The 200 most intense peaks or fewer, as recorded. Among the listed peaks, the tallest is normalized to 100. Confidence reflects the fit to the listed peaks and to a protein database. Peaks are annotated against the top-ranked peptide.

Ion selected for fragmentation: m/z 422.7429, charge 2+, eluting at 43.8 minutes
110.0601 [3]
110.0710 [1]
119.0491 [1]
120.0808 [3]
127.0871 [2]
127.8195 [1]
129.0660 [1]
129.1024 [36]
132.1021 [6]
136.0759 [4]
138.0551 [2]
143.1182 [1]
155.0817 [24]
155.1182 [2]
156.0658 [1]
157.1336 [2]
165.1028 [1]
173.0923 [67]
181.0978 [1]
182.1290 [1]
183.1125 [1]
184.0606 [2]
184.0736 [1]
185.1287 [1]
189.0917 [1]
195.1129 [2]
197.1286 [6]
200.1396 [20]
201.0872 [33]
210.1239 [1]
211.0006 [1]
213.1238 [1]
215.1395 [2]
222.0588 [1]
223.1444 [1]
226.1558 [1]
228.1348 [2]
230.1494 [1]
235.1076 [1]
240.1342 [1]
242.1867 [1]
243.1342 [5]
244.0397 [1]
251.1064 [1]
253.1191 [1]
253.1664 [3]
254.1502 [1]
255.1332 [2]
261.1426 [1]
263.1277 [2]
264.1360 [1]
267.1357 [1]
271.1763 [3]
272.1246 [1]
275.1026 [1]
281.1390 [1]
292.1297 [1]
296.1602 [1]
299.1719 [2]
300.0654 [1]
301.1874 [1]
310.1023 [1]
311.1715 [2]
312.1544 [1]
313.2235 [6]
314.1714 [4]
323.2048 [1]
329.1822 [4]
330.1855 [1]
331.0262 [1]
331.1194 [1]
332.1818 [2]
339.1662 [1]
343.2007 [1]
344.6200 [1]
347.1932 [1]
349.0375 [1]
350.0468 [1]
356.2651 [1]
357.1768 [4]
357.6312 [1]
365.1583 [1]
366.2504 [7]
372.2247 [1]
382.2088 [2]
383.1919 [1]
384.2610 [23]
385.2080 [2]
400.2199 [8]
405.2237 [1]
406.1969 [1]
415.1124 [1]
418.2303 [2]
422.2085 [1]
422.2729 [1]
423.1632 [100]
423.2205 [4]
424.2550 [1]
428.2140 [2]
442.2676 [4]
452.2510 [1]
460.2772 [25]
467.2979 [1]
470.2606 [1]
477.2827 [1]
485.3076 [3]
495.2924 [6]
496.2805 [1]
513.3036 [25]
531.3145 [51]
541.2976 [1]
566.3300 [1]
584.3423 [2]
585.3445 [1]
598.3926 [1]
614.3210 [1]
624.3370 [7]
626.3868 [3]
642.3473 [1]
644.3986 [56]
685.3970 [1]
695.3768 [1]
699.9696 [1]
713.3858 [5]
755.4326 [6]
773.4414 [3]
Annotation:
y1: 132.1021
y2: 261.1426
y3: 332.1818
y4: 460.2772
y5: 531.3145
y6: 644.3986
y7: 773.4414
b2: 201.0872
b3: 314.1714
b4: 385.2080
b5: 513.3036
b6: 584.3423
b7: 713.3858
y2-H2O: 243.1342
y4-H2O: 442.2676
y6-H2O: 626.3868
y7-H2O: 755.4326
b3-H2O: 296.1602
b5-H2O: 495.2924
b5-NH3: 496.2805
b6-H2O: 566.3300
b7-H2O: 695.3768
a2: 173.0923
a5: 485.3076
IA-CO internal: 157.1336
IA internal: 185.1287
AK internal: 200.1396
AKA internal: 271.1763
KAE-H2O internal: 311.1715
IAK internal: 313.2235
KAE internal: 329.1822
IAKA internal: 384.2610
AKAE internal: 400.2199
KAE internal 13C: 330.1855
b6 13C: 585.3445
First choice: AEIAKAEL
Estimated probability: 99%
Runners-up: -
Mods: none; Matched intensity: 58%; Precursor neutral mass: 843.471 Da

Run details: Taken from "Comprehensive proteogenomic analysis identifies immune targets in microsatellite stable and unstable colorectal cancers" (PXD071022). The sample was prepared from Homo sapiens. The sample: material: primary tumor tissue (large intestine); clinical group: colorectal adenocarcinoma; extract: HLA class I peptides (W6/32 immunoprecipitation). No protease was used to prepare these peptides. Instrument: Orbitrap Ascend.